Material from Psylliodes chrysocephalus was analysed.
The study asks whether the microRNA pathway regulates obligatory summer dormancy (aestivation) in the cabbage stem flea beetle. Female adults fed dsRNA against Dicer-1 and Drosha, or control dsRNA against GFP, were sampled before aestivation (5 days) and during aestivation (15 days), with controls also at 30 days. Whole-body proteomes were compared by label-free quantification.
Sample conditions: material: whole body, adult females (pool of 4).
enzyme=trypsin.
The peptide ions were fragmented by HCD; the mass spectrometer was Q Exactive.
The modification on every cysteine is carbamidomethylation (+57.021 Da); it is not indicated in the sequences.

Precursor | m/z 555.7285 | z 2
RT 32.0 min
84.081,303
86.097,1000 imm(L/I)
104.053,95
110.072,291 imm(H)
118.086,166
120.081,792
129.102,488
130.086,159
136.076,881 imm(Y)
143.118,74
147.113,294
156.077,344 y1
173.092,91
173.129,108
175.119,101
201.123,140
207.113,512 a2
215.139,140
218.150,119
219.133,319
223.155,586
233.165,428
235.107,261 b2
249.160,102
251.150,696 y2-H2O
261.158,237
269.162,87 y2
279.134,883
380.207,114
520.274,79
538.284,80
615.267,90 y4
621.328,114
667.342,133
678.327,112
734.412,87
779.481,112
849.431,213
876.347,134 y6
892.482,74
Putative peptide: YATCCWLH - about even
Observed mass: 1109.442 Da